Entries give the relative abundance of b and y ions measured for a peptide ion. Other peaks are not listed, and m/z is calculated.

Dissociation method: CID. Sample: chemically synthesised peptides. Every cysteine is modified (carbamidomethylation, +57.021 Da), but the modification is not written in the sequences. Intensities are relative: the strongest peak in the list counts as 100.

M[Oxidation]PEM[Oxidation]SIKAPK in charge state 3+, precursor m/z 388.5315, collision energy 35
1) x=147.113 y=2.3 y1
2) x=158.105 y=0.1 y3²⁺
3) x=222.152 y=4.9 y4²⁺
4) x=244.166 y=2.8 y2
5) x=245.095 y=3.2 b2
6) x=278.694 y=2.1 y5²⁺
7) x=315.203 y=10.9 y3
8) x=374.138 y=5.6 b3
9) x=395.728 y=12.2 y7²⁺
10) x=425.196 y=4.0 b7²⁺
11) x=443.298 y=5.8 y4
12) x=460.250 y=23.8 y8²⁺
13) x=460.714 y=23.8 b8²⁺
14) x=508.776 y=100.0 y9²⁺
15) x=509.241 y=100.0 b9²⁺
16) x=521.173 y=0.8 b4
17) x=556.382 y=0.4 y5
18) x=608.205 y=1.7 b5
19) x=721.290 y=1.0 b6
20) x=790.449 y=0.3 y7
21) x=849.384 y=0.4 b7
22) x=919.492 y=0.1 y8
23) x=920.422 y=0.8 b8

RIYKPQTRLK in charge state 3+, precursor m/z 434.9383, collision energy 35
1) x=147.113 y=2.8 y1
2) x=260.197 y=1.2 y2
3) x=270.192 y=4.7 b2
4) x=281.179 y=2.0 b4²⁺
5) x=323.206 y=2.0 y5²⁺
6) x=329.705 y=16.5 b5²⁺
7) x=371.732 y=100.0 y6²⁺
8) x=416.298 y=10.4 y3
9) x=433.256 y=0.1 b3
10) x=435.780 y=0.4 y7²⁺
11) x=444.259 y=1.5 b7²⁺
12) x=517.311 y=38.3 y8²⁺
13) x=517.346 y=38.3 y4
14) x=522.309 y=13.8 b8²⁺
15) x=561.351 y=93.3 b4
16) x=573.853 y=9.0 y9²⁺
17) x=578.851 y=18.4 b9²⁺
18) x=645.404 y=14.7 y5
19) x=658.404 y=0.2 b5
20) x=742.457 y=24.8 y6
21) x=786.462 y=0.4 b6
22) x=870.552 y=2.0 y7
23) x=887.510 y=0.3 b7
24) x=1033.615 y=0.9 y8

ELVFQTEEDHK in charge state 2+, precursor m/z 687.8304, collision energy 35
1) x=243.134 y=28.9 b2
2) x=284.172 y=14.8 y2
3) x=329.146 y=14.0 y5²⁺
4) x=342.202 y=15.4 b3
5) x=399.199 y=16.9 y3
6) x=489.271 y=13.6 b4
7) x=517.233 y=51.5 y8²⁺
8) x=528.241 y=19.0 y4
9) x=566.767 y=46.6 y9²⁺
10) x=614.778 y=27.9 b10²⁺
11) x=617.329 y=31.6 b5
12) x=623.309 y=52.8 y10²⁺
13) x=657.284 y=100.0 y5
14) x=718.377 y=13.0 b6
15) x=758.332 y=33.3 y6
16) x=847.420 y=5.8 b7
17) x=886.390 y=28.1 y7
18) x=976.462 y=25.4 b8
19) x=1033.458 y=59.9 y8
20) x=1091.489 y=8.6 b9
21) x=1132.527 y=41.8 y9
22) x=1228.548 y=13.8 b10
23) x=1245.611 y=7.3 y10

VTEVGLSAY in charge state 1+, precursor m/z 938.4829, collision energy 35
1) x=330.166 y=4.1 b3
2) x=340.150 y=1.5 y3
3) x=429.234 y=2.8 b4
4) x=453.234 y=3.0 y4
5) x=486.256 y=3.8 b5
6) x=510.256 y=8.6 y5
7) x=599.340 y=29.0 b6
8) x=609.324 y=21.1 y6
9) x=686.372 y=17.9 b7
10) x=738.367 y=6.5 y7
11) x=757.409 y=100.0 b8
12) x=839.415 y=0.8 y8

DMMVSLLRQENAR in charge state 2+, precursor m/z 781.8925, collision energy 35
1) x=246.156 y=0.7 y2
2) x=247.075 y=2.3 b2
3) x=360.199 y=5.3 y3
4) x=378.115 y=3.3 b3
5) x=387.204 y=0.5 y6²⁺
6) x=443.746 y=0.5 y7²⁺
7) x=477.184 y=0.8 b4
8) x=489.242 y=1.9 y4
9) x=500.288 y=1.3 y8²⁺
10) x=543.804 y=1.3 y9²⁺
11) x=564.216 y=1.0 b5
12) x=593.339 y=2.3 y10²⁺
13) x=602.297 y=0.5 b10²⁺
14) x=617.300 y=6.3 y5
15) x=658.859 y=2.1 y11²⁺
16) x=659.318 y=2.9 b11²⁺
17) x=677.300 y=1.6 b6
18) x=694.837 y=1.3 b12²⁺
19) x=724.379 y=100.0 y12²⁺
20) x=773.401 y=17.9 y6
21) x=790.384 y=0.5 b7
22) x=886.485 y=1.1 y7
23) x=946.485 y=3.6 b8
24) x=999.569 y=0.7 y8
25) x=1074.543 y=1.2 b9
26) x=1086.601 y=1.1 y9
27) x=1185.670 y=0.5 y10
28) x=1203.586 y=6.2 b10
29) x=1316.710 y=0.1 y11
30) x=1317.629 y=1.4 b11
31) x=1388.666 y=2.8 b12

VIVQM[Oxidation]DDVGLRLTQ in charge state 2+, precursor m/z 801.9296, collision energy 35
1) x=248.124 y=6.3 y2
2) x=312.228 y=3.3 b3
3) x=361.208 y=6.6 y3
4) x=440.287 y=4.3 b4
5) x=451.259 y=0.1 y8²⁺
6) x=508.772 y=0.4 y9²⁺
7) x=517.309 y=74.8 y4
8) x=582.290 y=1.7 y10²⁺
9) x=587.322 y=7.0 b5
10) x=621.829 y=14.0 b11²⁺
11) x=630.393 y=13.6 y5
12) x=646.319 y=29.5 y11²⁺
13) x=678.371 y=25.5 b12²⁺
14) x=687.415 y=100.0 y6
15) x=695.853 y=86.1 y12²⁺
16) x=702.349 y=8.0 b6
17) x=728.895 y=75.7 b13²⁺
18) x=752.395 y=3.6 y13²⁺
19) x=786.483 y=16.8 y7
20) x=817.376 y=14.5 b7
21) x=901.510 y=13.1 y8
22) x=916.444 y=32.6 b8
23) x=973.466 y=10.9 b9
24) x=1016.537 y=22.2 y9
25) x=1086.550 y=42.5 b10
26) x=1163.573 y=28.3 y10
27) x=1242.651 y=30.1 b11
28) x=1291.631 y=15.6 y11
29) x=1355.735 y=30.4 b12
30) x=1390.699 y=12.2 y12
31) x=1456.783 y=19.1 b13
32) x=1503.784 y=0.1 y13

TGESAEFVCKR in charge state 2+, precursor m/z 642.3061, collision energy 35
1) x=288.119 y=11.0 b3
2) x=303.214 y=7.9 y2
3) x=355.194 y=2.8 y5²⁺
4) x=375.151 y=5.3 b4
5) x=419.716 y=3.7 y6²⁺
6) x=446.188 y=9.5 b5
7) x=455.234 y=8.2 y7²⁺
8) x=463.245 y=58.8 y3
9) x=498.750 y=85.4 y8²⁺
10) x=562.313 y=47.3 y4
11) x=563.271 y=42.1 y9²⁺
12) x=575.231 y=11.7 b6
13) x=591.782 y=31.5 y10²⁺
14) x=709.381 y=100.0 y5
15) x=722.299 y=7.0 b7
16) x=821.368 y=11.7 b8
17) x=838.424 y=92.4 y6
18) x=909.461 y=48.6 y7
19) x=981.398 y=2.3 b9
20) x=996.493 y=46.1 y8
21) x=1109.493 y=4.0 b10
22) x=1125.536 y=4.3 y9
23) x=1182.557 y=1.6 y10

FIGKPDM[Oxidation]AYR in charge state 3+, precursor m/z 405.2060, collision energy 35
1) x=169.595 y=2.0 y2²⁺
2) x=175.119 y=3.3 y1
3) x=205.113 y=1.2 y3²⁺
4) x=223.642 y=1.1 b4²⁺
5) x=261.160 y=100.0 b2
6) x=272.168 y=1.0 b5²⁺
7) x=278.631 y=0.9 y4²⁺
8) x=318.181 y=1.5 b3
9) x=329.682 y=3.4 b6²⁺
10) x=336.145 y=0.7 y5²⁺
11) x=338.182 y=2.5 y2
12) x=384.671 y=27.7 y6²⁺
13) x=409.219 y=2.5 y3
14) x=438.718 y=1.5 b8²⁺
15) x=446.276 y=4.8 b4
16) x=448.718 y=4.7 y7²⁺
17) x=520.250 y=1.7 b9²⁺
18) x=533.771 y=73.0 y9²⁺
19) x=543.329 y=1.7 b5
20) x=556.255 y=5.9 y4
21) x=658.356 y=0.7 b6
22) x=671.282 y=0.7 y5
23) x=768.334 y=41.4 y6
24) x=805.391 y=0.1 b7
25) x=876.428 y=0.1 b8
26) x=896.429 y=0.1 y7
27) x=953.451 y=0.1 y8

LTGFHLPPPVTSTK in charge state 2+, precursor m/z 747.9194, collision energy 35
1) x=215.139 y=0.5 b2
2) x=248.160 y=0.6 y2
3) x=272.160 y=0.5 b3
4) x=335.193 y=1.7 y3
5) x=365.211 y=0.9 y7²⁺
6) x=383.716 y=1.0 b7²⁺
7) x=419.229 y=0.6 b4
8) x=432.242 y=0.9 b8²⁺
9) x=436.240 y=2.2 y4
10) x=470.279 y=4.3 y9²⁺
11) x=530.303 y=1.7 b10²⁺
12) x=535.309 y=1.2 y5
13) x=556.288 y=15.0 b5
14) x=612.343 y=2.1 y11²⁺
15) x=624.343 y=2.6 b12²⁺
16) x=632.361 y=3.3 y6
17) x=669.372 y=53.8 b6
18) x=674.867 y=3.3 b13²⁺
19) x=691.377 y=7.1 y13²⁺
20) x=729.414 y=25.0 y7
21) x=766.425 y=1.3 b7
22) x=826.467 y=100.0 y8
23) x=863.477 y=0.7 b8
24) x=939.551 y=40.8 y9
25) x=960.530 y=1.5 b9
26) x=1059.599 y=1.9 b10
27) x=1076.610 y=2.4 y10
28) x=1223.678 y=0.4 y11
29) x=1247.678 y=1.0 b12
30) x=1280.700 y=0.7 y12
31) x=1348.726 y=2.7 b13

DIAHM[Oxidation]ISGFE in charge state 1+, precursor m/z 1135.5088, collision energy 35
1) x=352.150 y=0.3 y3
2) x=437.214 y=7.3 b4
3) x=439.182 y=1.3 y4
4) x=552.266 y=2.3 y5
5) x=584.250 y=16.5 b5
6) x=697.334 y=30.1 b6
7) x=699.302 y=4.8 y6
8) x=784.366 y=13.5 b7
9) x=836.361 y=18.3 y7
10) x=841.387 y=14.0 b8
11) x=907.398 y=13.3 y8
12) x=988.456 y=100.0 b9
13) x=1020.482 y=10.6 y9

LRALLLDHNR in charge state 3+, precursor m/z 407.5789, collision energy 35
1) x=171.118 y=0.2 b3²⁺
2) x=175.119 y=5.9 y1
3) x=213.614 y=68.2 y3²⁺
4) x=270.192 y=27.5 b2
5) x=271.128 y=25.2 y4²⁺
6) x=284.202 y=3.4 b5²⁺
7) x=289.162 y=28.1 y2
8) x=327.670 y=26.0 y5²⁺
9) x=341.230 y=6.1 b3
10) x=384.212 y=9.9 y6²⁺
11) x=426.221 y=57.8 y3
12) x=440.754 y=0.8 y7²⁺
13) x=454.314 y=36.2 b4
14) x=466.787 y=9.3 b8²⁺
15) x=476.272 y=6.4 y8²⁺
16) x=523.809 y=9.3 b9²⁺
17) x=541.248 y=82.6 y4
18) x=554.323 y=1.4 y9²⁺
19) x=567.398 y=100.0 b5
20) x=654.332 y=21.0 y5
21) x=680.482 y=16.4 b6
22) x=767.416 y=1.1 y6
23) x=795.509 y=28.7 b7
24) x=932.568 y=0.4 b8
25) x=951.537 y=0.1 y8

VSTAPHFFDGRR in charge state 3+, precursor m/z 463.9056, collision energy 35
1) x=166.114 y=0.1 y2²⁺
2) x=175.119 y=0.8 y1
3) x=187.108 y=7.5 b2
4) x=194.624 y=10.9 y3²⁺
5) x=252.138 y=1.7 y4²⁺
6) x=288.155 y=0.8 b3
7) x=297.156 y=0.2 b6²⁺
8) x=325.672 y=0.4 y5²⁺
9) x=331.220 y=0.8 y2
10) x=359.193 y=2.4 b4
11) x=370.690 y=0.5 b7²⁺
12) x=388.242 y=2.1 y3
13) x=399.206 y=1.1 y6²⁺
14) x=444.224 y=1.1 b8²⁺
15) x=467.736 y=0.6 y7²⁺
16) x=503.268 y=0.7 y4
17) x=516.262 y=20.3 y8²⁺
18) x=530.248 y=1.0 b10²⁺
19) x=551.781 y=7.6 y9²⁺
20) x=593.304 y=3.0 b6
21) x=602.305 y=100.0 y10²⁺
22) x=608.299 y=4.6 b11²⁺
23) x=645.821 y=59.0 y11²⁺
24) x=740.373 y=0.2 b7
25) x=797.405 y=0.3 y6
26) x=887.441 y=0.1 b8
27) x=934.464 y=0.1 y7
28) x=1002.468 y=2.2 b9

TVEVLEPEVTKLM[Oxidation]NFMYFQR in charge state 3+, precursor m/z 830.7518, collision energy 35
1) x=303.178 y=1.5 y2
2) x=307.158 y=0.4 y4²⁺
3) x=330.166 y=5.5 b3
4) x=372.679 y=0.5 y5²⁺
5) x=429.234 y=4.7 b4
6) x=446.213 y=1.9 y6²⁺
7) x=450.246 y=3.5 y3
8) x=503.234 y=1.6 y7²⁺
9) x=542.318 y=5.4 b5
10) x=613.309 y=4.4 y4
11) x=613.337 y=4.4 b11²⁺
12) x=633.294 y=1.6 y9²⁺
13) x=669.879 y=3.5 b12²⁺
14) x=671.361 y=12.1 b6
15) x=697.341 y=7.4 y10²⁺
16) x=743.397 y=4.2 b13²⁺
17) x=744.350 y=4.0 y5
18) x=747.865 y=3.4 y11²⁺
19) x=768.414 y=4.3 b7
20) x=797.399 y=5.7 y12²⁺
21) x=800.419 y=8.8 b14²⁺
22) x=861.921 y=1.4 y13²⁺
23) x=891.418 y=1.6 y6
24) x=897.456 y=2.2 b8
25) x=910.447 y=100.0 y14²⁺
26) x=939.473 y=2.8 b16²⁺
27) x=996.525 y=4.5 b9
28) x=1005.461 y=0.8 y7
29) x=1021.005 y=10.7 b17²⁺
30) x=1081.045 y=24.5 y17²⁺
31) x=1097.573 y=3.4 b10
32) x=1152.496 y=3.3 y8
33) x=1158.568 y=5.6 b19²⁺
34) x=1195.100 y=2.3 y19²⁺
35) x=1225.667 y=0.6 b11
36) x=1338.751 y=1.0 b12
37) x=1393.676 y=0.4 y10
38) x=1485.787 y=2.6 b13
39) x=1494.723 y=0.2 y11
40) x=1819.887 y=0.2 y14

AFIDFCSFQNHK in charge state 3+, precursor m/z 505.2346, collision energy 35
1) x=147.113 y=0.1 y1
2) x=219.113 y=6.7 b2
3) x=284.172 y=0.1 y2
4) x=332.197 y=1.1 b3
5) x=380.690 y=0.2 y6²⁺
6) x=398.215 y=0.1 y3
7) x=447.224 y=0.5 b4
8) x=460.706 y=0.5 y7²⁺
9) x=526.273 y=0.2 y4
10) x=534.240 y=3.0 y8²⁺
11) x=591.753 y=19.3 y9²⁺
12) x=594.292 y=0.1 b5
13) x=648.296 y=100.0 y10²⁺
14) x=673.342 y=0.1 y5
15) x=684.296 y=0.1 b11²⁺
16) x=721.830 y=3.9 y11²⁺
17) x=754.323 y=0.1 b6
18) x=760.374 y=0.1 y6
19) x=841.355 y=0.2 b7
20) x=920.404 y=0.1 y7
21) x=988.423 y=0.1 b8
22) x=1067.473 y=0.1 y8